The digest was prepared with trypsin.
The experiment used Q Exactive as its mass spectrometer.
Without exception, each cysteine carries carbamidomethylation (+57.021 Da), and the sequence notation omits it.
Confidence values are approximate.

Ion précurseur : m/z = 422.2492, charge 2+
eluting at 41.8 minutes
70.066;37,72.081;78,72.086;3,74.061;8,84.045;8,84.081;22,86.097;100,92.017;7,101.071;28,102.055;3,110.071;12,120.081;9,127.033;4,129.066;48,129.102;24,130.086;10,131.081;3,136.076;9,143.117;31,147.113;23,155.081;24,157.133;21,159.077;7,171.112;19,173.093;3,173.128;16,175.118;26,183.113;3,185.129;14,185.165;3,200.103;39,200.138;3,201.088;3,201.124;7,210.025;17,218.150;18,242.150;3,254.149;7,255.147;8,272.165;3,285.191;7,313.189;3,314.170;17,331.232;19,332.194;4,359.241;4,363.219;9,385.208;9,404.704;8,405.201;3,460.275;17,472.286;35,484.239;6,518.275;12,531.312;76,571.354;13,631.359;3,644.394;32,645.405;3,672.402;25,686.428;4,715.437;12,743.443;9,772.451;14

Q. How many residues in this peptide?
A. The peptide has 9 residues.

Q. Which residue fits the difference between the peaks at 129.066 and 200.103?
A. The spacing comes out at 71.037. That corresponds to alanine (A), residue mass 71.037.

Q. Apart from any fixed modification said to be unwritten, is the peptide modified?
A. No, nothing to report.

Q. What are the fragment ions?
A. imm. L/I (86.097) | y5+ (531.312) | b2+ (129.066) | b3+ (200.103) | y6+ (644.394) | a2+ (101.071) | y1-H2O+ (129.102) | y1+ (147.113) | imm. K-NH3 (84.081) | internal AL-CO (157.133) | y3+ (331.232) | y2+ (218.150) | internal LAE (314.170) | y4+ (460.275) | internal AL (185.129) | y8+ (772.451) | y7+ (715.437) | y1-NH3+ (130.086) | internal ALAE (385.208) | imm. E-H2O (84.045) | y2-NH3+ (201.124) | a4+ (285.191) | imm. E (102.055) | internal AE (201.088) | internal AE-CO (173.093) | internal GAL (242.150) | b4+ (313.189) | y2-H2O+ (200.138)

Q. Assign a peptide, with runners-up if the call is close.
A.
  AGALAELAK, high, 99%

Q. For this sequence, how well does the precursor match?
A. theoretical_mz=422.2504; error=-2.7 ppm.

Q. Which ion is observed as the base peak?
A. Ion imm. L/I is the peak at m/z 86.097: the immonium ion of leucine or isoleucine.

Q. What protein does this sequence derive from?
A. Coenzyme F420-dependent N5,N10-methenyltetrahydromethanopterin reductase (RAM_47445, A0A9R0UFI4), residues 214 to 222.

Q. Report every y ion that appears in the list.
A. y1, y2, y3, y4, y5, y6, y7 and y8.